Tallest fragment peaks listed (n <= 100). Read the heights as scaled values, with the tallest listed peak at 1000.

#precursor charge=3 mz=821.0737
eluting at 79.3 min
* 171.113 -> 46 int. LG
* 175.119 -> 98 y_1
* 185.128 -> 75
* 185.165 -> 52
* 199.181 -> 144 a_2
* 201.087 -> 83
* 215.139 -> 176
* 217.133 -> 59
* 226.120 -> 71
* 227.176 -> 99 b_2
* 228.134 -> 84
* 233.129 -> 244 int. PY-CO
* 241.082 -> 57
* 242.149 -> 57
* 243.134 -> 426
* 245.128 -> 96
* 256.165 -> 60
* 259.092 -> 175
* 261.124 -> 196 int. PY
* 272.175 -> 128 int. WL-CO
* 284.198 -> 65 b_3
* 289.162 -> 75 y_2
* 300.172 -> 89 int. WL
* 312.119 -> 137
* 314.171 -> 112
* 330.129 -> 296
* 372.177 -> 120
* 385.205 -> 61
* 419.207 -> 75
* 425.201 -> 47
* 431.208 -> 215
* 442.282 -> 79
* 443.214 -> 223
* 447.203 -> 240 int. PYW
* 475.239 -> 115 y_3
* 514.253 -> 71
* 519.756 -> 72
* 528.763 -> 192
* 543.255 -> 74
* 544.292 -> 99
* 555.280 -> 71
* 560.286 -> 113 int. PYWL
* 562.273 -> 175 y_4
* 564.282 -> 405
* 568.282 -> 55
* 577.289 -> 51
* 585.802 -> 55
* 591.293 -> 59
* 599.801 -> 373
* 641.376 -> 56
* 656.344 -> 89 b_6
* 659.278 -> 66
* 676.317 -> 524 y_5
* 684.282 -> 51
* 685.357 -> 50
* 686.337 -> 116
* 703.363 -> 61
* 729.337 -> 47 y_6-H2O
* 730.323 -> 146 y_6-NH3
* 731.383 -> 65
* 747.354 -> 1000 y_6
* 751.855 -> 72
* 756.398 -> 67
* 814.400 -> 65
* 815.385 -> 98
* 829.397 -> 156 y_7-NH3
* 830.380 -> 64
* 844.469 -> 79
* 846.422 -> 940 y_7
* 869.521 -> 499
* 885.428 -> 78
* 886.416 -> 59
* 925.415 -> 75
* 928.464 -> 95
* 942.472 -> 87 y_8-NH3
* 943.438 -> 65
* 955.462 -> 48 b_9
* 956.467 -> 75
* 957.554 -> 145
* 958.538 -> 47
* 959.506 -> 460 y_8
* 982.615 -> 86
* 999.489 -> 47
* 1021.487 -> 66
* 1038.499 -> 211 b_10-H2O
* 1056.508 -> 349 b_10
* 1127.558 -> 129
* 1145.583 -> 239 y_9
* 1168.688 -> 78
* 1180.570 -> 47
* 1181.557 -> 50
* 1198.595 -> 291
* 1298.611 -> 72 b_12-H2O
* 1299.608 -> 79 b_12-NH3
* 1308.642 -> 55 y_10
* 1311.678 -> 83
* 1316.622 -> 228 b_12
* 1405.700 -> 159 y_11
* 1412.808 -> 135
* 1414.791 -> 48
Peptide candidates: {"ILGWGEQNGTPYWLVANSWNR": "99%"}
Modifications: none | Molecular formula: C114H161N31O31 | Theoretical neutral mass: 2460.1975 Da | Error: +0.7 ppm | Intensity explained: 47% | Bonds covered: 15 of 20 | Protein's organism: Psylliodes chrysocephalus | Measured neutral mass: 2460.199 Da

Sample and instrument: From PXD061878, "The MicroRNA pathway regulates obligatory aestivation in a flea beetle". Sample source (organism): Psylliodes chrysocephalus. The sample: material: whole body, adult females (pool of 4). Protease: trypsin. The instrument in this experiment was Q Exactive; ions were fragmented by HCD.